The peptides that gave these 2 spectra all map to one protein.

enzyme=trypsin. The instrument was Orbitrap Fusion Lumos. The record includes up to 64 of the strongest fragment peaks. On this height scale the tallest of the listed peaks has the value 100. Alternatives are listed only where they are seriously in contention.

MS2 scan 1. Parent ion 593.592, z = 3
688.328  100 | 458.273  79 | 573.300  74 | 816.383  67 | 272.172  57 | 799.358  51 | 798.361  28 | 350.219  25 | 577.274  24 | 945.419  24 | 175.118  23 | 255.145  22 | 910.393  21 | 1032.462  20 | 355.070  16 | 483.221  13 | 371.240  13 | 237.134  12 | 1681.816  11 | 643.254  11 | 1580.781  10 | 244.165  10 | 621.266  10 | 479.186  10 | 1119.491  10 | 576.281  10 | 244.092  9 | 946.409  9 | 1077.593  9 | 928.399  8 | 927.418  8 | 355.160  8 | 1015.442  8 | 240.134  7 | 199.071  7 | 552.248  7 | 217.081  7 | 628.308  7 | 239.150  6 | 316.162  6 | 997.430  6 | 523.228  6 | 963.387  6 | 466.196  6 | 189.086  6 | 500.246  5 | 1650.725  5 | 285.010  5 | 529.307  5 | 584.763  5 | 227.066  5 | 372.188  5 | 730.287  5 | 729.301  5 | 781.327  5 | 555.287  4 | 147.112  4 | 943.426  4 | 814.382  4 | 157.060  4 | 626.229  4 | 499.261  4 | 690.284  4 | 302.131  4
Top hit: QKDQC[+57.0215]SSEQDDSVPR (99%)
Labelled peaks: 175.118 [y1], 189.086 [SE-CO internal], 199.071 [SE-H2O internal], 217.081 [SE internal], 239.150 [b2-H2O], 240.134 [b2-NH3], 244.092 [DQ internal], 255.145 [y2-NH3], 272.172 [y2], 355.160 [b3-NH3], 371.240 [y3], 372.188 [b3], 458.273 [y4], 483.221 [b4-NH3], 500.246 [b4], 555.287 [y5-H2O], 573.300 [y5], 643.254 [b5-NH3], 688.328 [y6], 729.301 [b6-H2O], 730.287 [b6-NH3], 799.358 [y7-NH3], 816.383 [y7], 927.418 [y8-H2O], 928.399 [y8-NH3], 945.419 [y8], 963.387 [b8], 1015.442 [y9-NH3], 1032.462 [y9], 1119.491 [y10]

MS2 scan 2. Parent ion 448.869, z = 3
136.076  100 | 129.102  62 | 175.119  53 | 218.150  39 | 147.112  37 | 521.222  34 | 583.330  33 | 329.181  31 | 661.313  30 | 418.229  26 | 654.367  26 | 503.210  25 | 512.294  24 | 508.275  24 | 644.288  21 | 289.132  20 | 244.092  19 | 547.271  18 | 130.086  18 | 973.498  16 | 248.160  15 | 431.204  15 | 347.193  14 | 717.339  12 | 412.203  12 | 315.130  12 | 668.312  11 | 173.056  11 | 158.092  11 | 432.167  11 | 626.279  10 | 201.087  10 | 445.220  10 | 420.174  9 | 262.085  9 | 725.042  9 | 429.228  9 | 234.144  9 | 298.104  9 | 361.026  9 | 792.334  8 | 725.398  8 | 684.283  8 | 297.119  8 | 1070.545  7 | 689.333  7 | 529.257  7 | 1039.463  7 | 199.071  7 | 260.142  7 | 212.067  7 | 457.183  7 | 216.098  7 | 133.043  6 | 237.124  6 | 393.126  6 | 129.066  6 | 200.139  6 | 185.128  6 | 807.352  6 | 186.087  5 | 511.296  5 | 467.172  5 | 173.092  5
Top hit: KMC[+57.0215]TYNEAEAK (99%)
Labelled peaks: 129.102 [y1-H2O], 130.086 [y1-NH3], 133.043 [imm C(cam)], 136.076 [imm Y], 147.112 [y1], 173.092 [EA-CO internal], 200.139 [y2-H2O], 201.087 [EA internal], 216.098 [NE-CO internal], 218.150 [y2], 244.092 [NE internal], 260.142 [b2], 262.085 [C[+57.0215]T internal], 297.119 [NEA-H2O internal], 315.130 [NEA internal], 329.181 [y3-H2O], 347.193 [y3], 393.126 [MC[+57.0215]T internal], 418.229 [y4], 420.174 [b3], 503.210 [b4-H2O], 521.222 [b4], 529.257 [y5-H2O], 547.271 [y5], 644.288 [y6-NH3], 661.313 [y6], 684.283 [b5], 807.352 [y7-NH3]

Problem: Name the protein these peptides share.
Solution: Glyceraldehyde 3-phosphate dehydrogenase NAD(P) binding domain-containing protein (g.25440, A0A1B6EKT3, Cuerna arida).

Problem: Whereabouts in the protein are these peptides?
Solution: QKDQCSSEQDDSVPR (107-121), KMCTYNEAEAK (190-200).

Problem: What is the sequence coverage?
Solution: 26/246 residues (11%).